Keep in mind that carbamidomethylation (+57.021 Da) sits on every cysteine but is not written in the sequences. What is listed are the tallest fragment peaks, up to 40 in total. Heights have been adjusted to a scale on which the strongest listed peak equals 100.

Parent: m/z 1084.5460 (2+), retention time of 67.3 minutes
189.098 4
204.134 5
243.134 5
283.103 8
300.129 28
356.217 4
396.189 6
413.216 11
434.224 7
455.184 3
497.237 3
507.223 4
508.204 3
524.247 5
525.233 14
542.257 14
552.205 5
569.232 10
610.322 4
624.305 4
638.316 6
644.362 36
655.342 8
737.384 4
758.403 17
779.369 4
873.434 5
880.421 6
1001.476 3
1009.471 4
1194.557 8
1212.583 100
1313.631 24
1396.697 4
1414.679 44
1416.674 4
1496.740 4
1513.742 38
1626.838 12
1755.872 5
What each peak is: y2 (204.134) | y4 (434.224) | y6 (644.362) | y7 (758.403) | y8 (873.434) | y11 (1212.583) | y12 (1313.631) | y13 (1414.679) | y14 (1513.742) | y15 (1626.838) | y16 (1755.872) | b3 (300.129) | b4 (413.216) | b5 (542.257) | b6 (655.342) | b3-NH3 (283.103) | b4-NH3 (396.189) | b5-H2O (524.247) | b5-NH3 (525.233) | b6-NH3 (638.316) | b7-NH3 (737.384) | internal LE (243.134) | internal LEI (356.217) | internal PNQD (455.184) | internal PNQDN (569.232)
Best match: NGQLEIVTTPNQDNPLTEGK
Reliability: 0.75
Other possibilities: NGQLEIVTTPNQDNPITEGK - 0.25
These differ only by I and L, which have the same mass.
Neutral mass: 2167.077 Da

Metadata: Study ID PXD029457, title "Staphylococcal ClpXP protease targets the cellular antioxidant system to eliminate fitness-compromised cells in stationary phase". The sample analysed here came from Staphylococcus aureus. The study asks how Staphylococcus aureus maintains population fitness in stationary phase after growth with excess glucose, proposing that acetate-induced protein damage triggers ClpXP-dependent cell death by degrading antioxidant capacity. Proteomes of a clpP mutant and wild type were compared in stationary phase, with three biological replicates per group. Enzyme: trypsin. Measurements were performed with Orbitrap Fusion Lumos as the instrument.